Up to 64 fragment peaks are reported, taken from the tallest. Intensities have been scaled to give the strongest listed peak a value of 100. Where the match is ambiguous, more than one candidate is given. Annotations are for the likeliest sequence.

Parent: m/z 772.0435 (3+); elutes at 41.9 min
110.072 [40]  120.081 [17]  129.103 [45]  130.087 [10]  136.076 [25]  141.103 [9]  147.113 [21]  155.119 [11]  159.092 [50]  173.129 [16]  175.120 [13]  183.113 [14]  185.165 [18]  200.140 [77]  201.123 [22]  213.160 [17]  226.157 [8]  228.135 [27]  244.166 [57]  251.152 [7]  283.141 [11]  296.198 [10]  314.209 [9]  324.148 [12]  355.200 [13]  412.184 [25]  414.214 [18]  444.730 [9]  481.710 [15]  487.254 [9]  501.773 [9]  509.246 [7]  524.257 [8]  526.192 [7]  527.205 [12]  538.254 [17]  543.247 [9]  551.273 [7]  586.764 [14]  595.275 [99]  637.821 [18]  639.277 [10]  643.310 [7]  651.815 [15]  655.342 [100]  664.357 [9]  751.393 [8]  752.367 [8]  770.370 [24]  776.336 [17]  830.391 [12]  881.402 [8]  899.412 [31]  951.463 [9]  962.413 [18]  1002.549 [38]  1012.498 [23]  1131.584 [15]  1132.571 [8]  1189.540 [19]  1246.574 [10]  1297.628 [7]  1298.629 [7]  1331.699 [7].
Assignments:
110.072 → imm H
129.103 → y1-H2O
130.087 → y1-NH3
147.113 → y1
159.092 → imm W
173.129 → int LS-CO
183.113 → int LS-H2O
200.140 → a2
201.123 → int LS
226.157 → y2-H2O
228.135 → b2
244.166 → y2
251.152 → int HL
283.141 → int PAN
324.148 → int WH
355.200 → y3-H2O
412.184 → int PANE
414.214 → b3
444.730 → b7++
487.254 → y4
509.246 → b8++
551.273 → b4
586.764 → b10-NH3++
595.275 → b10++
651.815 → b11++
655.342 → y6
664.357 → b5
751.393 → b6
770.370 → y7
830.391 → b14++
881.402 → y8-H2O
899.412 → y8
1012.498 → y9
1189.540 → b10
1297.628 → y12
1298.629 → y12 isotope
Sequence: NLWHLSHEGDILEDPANEPK
How sure: 99%
Could also be: none
Mods: none | Theoretical neutral mass: 2313.1026 Da | Mass error: +2.6 ppm

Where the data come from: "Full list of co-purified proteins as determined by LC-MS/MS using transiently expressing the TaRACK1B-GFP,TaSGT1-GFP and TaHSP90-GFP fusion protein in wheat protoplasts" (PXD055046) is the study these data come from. organism=Triticum aestivum. Conditions of this sample: material: protoplasts; genotype: transient expression of TaSGT1-GFP; treatment: bait TaSGT1-GFP; time: 16 h after transfection; extract: immunoprecipitation eluate. Enzymatic digestion was performed using trypsin. The technique used to fragment the peptides was HCD.